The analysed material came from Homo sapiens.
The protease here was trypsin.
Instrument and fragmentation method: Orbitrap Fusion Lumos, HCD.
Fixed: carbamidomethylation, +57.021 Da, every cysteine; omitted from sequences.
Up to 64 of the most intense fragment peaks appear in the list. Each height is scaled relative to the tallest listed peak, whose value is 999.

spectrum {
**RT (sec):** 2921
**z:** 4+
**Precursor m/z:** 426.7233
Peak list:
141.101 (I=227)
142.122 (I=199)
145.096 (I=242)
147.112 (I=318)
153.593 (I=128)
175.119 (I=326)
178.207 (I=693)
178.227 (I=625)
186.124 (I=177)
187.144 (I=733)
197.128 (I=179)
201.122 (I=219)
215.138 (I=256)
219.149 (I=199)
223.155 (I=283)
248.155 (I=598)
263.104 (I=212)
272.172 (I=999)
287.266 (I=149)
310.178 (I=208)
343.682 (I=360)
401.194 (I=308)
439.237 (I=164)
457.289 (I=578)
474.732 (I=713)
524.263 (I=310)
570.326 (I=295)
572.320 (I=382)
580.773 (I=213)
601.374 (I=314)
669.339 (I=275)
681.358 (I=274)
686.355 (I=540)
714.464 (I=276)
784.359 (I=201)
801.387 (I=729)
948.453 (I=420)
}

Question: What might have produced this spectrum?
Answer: LTAK(+114.04)EVFDNDGKPR
Estimated confidence: 99%
Could also be: none

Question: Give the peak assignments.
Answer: y2+ at 272.172, a2+ at 187.144, y7+ at 801.387, y8++ at 474.732, y4+ at 457.289, y6+ at 686.355, y8+ at 948.453, y5+ at 572.320, y6++ at 343.682, y1+ at 175.119, y9++ at 524.263, y7++ at 401.194, y6-NH3+ at 669.339, b2+ at 215.138, internal FD at 263.104, y7-NH3+ at 784.359, b2-H2O+ at 197.128, internal GK at 186.124

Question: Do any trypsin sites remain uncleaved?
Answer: Zero.

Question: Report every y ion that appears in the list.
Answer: y1, y2, y4, y5, y6, y7, y8 and y9.

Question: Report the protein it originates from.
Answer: Protein phosphatase 3 catalytic subunit alpha (PPP3CA, Q08209), residues 29 to 42.